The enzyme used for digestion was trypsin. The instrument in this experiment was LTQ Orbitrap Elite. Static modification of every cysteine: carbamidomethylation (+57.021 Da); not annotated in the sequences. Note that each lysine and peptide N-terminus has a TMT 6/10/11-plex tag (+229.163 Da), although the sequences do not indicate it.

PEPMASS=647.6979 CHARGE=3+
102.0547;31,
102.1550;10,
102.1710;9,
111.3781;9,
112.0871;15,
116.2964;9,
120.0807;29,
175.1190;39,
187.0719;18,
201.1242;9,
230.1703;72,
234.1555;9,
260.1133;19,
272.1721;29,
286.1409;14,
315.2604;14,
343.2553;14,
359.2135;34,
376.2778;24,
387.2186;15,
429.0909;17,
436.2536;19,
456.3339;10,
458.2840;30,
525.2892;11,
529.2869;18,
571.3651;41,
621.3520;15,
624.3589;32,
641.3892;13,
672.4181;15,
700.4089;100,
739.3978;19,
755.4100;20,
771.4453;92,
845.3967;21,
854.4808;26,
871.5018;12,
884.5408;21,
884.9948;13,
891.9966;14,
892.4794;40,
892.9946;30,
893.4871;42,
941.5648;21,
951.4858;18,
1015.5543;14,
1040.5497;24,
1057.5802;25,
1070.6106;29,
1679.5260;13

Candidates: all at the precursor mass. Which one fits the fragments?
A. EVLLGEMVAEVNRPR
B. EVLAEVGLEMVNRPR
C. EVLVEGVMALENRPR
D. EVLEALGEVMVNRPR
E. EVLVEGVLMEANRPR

D; EVLEALGEVMVNRPR. Matching b and y ions: 6 for A, 7 for B, 5 for C, 15 for D and 5 for E.

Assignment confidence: 0.99
Labelled peaks:
102.0547 imm(E)
112.0871 imm(R-NH3)
175.1190 y(1)
187.0719 internal GE
230.1703 cleaved tag
272.1721 y(2)
286.1409 internal GEV
359.2135 b(1)
436.2536 y(7)++
458.2840 b(2)
525.2892 y(4)-NH3
529.2869 y(9)++
571.3651 b(3)
621.3520 y(11)++
624.3589 y(5)-NH3
641.3892 y(5)
672.4181 a(4)
700.4089 b(4)
755.4100 y(6)-NH3
771.4453 b(5)
854.4808 y(7)-NH3
871.5018 y(7)
884.5408 b(6)
941.5648 b(7)
1040.5497 y(9)-NH3
1057.5802 y(9)
1070.6106 b(8)